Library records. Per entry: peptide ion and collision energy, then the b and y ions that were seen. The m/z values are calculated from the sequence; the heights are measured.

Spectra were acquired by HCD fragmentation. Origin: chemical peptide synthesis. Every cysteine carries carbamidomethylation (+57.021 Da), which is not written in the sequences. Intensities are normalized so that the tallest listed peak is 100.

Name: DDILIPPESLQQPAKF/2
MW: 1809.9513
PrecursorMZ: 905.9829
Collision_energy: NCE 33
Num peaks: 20
166.086 1 y1
231.061 7 b2
294.181 5 y2
344.145 100 b3
365.218 1 y3
457.229 43 b4
462.271 7 y4
524.277 3 y9(2+)
570.313 3 b5
572.803 3 y10(2+)
590.330 1 y5
621.330 21 y11(2+)
718.388 2 y6
831.472 1 y7
893.461 1 b8
918.504 2 y8
1047.547 1 y9
1144.600 3 y10
1241.652 33 y11
1354.737 1 y12

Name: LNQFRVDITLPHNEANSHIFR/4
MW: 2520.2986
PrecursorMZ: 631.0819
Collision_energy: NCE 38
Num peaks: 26
175.119 92 y1
228.134 37 b2
286.669 12 y4(2+)
322.187 35 y2
330.185 8 y5(2+)
408.867 25 y10(3+)
435.271 43 y3
437.233 8 b7(2+)
572.330 20 y4
612.797 58 y10(2+)
659.362 31 y5
661.323 56 y11(2+)
717.896 10 b12(2+)
773.405 23 y6
803.412 11 y20(3+)
839.439 21 b14(2+)
844.442 57 y7
873.458 70 b7
882.445 17 y15(2+)
973.485 46 y8
975.495 17 b17(2+)
986.542 18 b8
1087.528 100 y9
1200.674 12 b10
1224.587 13 y10
1321.640 18 y11

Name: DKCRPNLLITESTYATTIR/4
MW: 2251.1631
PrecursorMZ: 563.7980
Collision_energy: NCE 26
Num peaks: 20
175.119 14 y1
245.653 3 y4(2+)
281.171 3 y5(2+)
288.203 7 y2
362.703 12 y6(2+)
389.251 19 y3
404.557 4 b10(3+)
413.227 4 y7(2+)
476.582 3 b12(3+)
490.298 69 y4
499.266 10 b8(2+)
555.808 30 b9(2+)
561.336 100 y5
606.332 17 b10(2+)
670.853 33 b11(2+)
714.369 19 b12(2+)
724.399 43 y6
764.893 30 b13(2+)
825.446 5 y7
846.425 7 b14(2+)

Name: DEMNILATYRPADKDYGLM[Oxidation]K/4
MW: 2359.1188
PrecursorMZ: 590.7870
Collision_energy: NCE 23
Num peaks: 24
147.113 2 y1
245.077 62 b2
376.117 7 b3
407.232 1 y3
435.723 2 y7(2+)
490.160 7 b4
525.261 7 y13(3+)
548.940 17 y14(3+)
577.282 4 y10(2+)
578.610 4 b15(3+)
586.635 57 y15(3+)
603.244 8 b5
624.329 26 y16(3+)
627.317 2 y5
662.344 52 y17(3+)
688.337 8 b12(2+)
706.024 100 y18(3+)
716.328 2 b6
736.864 3 y12(2+)
787.388 8 y13(2+)
822.906 18 y14(2+)
879.448 21 y15(2+)
935.990 3 y16(2+)
993.012 2 y17(2+)

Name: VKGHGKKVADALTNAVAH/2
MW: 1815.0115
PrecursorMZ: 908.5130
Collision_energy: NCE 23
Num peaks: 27
156.077 17 y1
326.182 5 y3
422.251 4 b4
511.262 3 y5
607.367 9 b6
612.310 6 y6
735.462 7 b7
745.926 12 b15(2+)
766.421 7 y15(2+)
794.931 25 y16(2+)
795.460 44 b16(2+)
796.431 17 y8
830.978 100 b17(2+)
834.531 5 b8
858.979 7 y17(2+)
905.568 3 b9
911.458 3 y9
982.495 5 y10
1020.595 20 b10
1081.564 6 y11
1091.632 3 b11
1204.716 4 b12
1209.659 6 y12
1394.775 5 y14
1490.844 4 b15
1589.912 9 b16
1660.949 8 b17

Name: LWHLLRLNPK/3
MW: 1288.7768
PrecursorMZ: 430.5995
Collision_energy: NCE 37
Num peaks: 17
147.113 22 y1
244.166 72 y2
300.171 7 b2
358.208 7 y3
370.742 3 y6(2+)
410.253 6 b6(2+)
427.285 11 y7(2+)
437.230 21 b3
471.293 5 y4
495.814 67 y8(2+)
550.314 2 b4
588.854 4 y9(2+)
627.394 12 y5
740.478 77 y6
819.499 4 b6
853.562 100 y7
990.621 8 y8

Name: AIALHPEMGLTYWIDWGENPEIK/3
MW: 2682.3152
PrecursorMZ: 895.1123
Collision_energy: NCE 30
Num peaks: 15
147.113 34 y1
256.166 8 b3
260.197 27 y2
486.292 83 y4
506.309 41 b5
600.335 14 y5
729.378 12 y6
786.399 79 y7
863.444 17 b8
972.479 76 y8
1033.550 15 b10
1087.505 100 y9
1134.598 28 b11
1200.589 49 y10
1297.661 45 b12

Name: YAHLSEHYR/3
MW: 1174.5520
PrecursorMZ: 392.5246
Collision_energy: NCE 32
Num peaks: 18
175.119 34 y1
235.108 7 b2
238.124 37 y3(2+)
302.646 7 y4(2+)
338.182 86 y2
346.162 20 y5(2+)
372.167 16 b3
402.704 23 y6(2+)
471.233 39 y7(2+)
475.241 48 y3
485.251 2 b4
506.752 9 y8(2+)
572.283 2 b5
604.284 20 y4
691.316 100 y5
701.325 3 b6
804.400 75 y6
941.459 1 y7

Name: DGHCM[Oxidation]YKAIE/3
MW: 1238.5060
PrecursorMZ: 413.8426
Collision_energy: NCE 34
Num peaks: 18
148.060 100 y1
173.056 2 b2
261.145 4 y2
309.094 2 b5(2+)
310.115 17 b3
332.182 1 y3
454.673 8 b7(2+)
460.277 4 y4
470.145 12 b4
490.192 35 b8(2+)
534.236 1 y8(2+)
546.734 2 b9(2+)
562.747 1 y9(2+)
617.181 13 b5
623.340 1 y5
780.244 16 b6
908.339 4 b7
979.376 2 b8

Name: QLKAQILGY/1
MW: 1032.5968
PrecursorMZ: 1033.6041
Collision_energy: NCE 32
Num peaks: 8
182.081 9 y1
242.150 49 b2
370.245 15 b3
441.282 100 b4
569.341 54 b5
682.425 30 b6
792.461 14 y7
795.509 8 b7

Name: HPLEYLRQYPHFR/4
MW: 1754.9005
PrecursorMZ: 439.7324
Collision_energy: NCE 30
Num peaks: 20
175.119 17 y1
235.119 14 b2
278.653 2 y4(2+)
322.187 14 y2
348.203 3 b3
427.228 8 y9(3+)
455.251 2 b7(2+)
459.246 20 y3
507.937 3 y11(3+)
519.280 13 b8(2+)
540.288 56 y12(3+)
556.299 20 y4
558.807 10 y8(2+)
600.812 8 b9(2+)
640.338 33 y9(2+)
704.860 100 y10(2+)
719.362 3 y5
753.393 3 b6
761.402 87 y11(2+)
847.421 2 y6

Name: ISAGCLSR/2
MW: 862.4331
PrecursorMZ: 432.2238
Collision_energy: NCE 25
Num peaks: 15
175.119 3 y1
201.123 35 b2
262.151 3 y2
268.136 2 y4(2+)
272.160 1 b3
296.647 1 y5(2+)
329.182 1 b4
332.166 5 y6(2+)
375.235 5 y3
375.682 5 y7(2+)
489.213 1 b5
535.266 7 y4
592.287 33 y5
663.324 90 y6
750.356 100 y7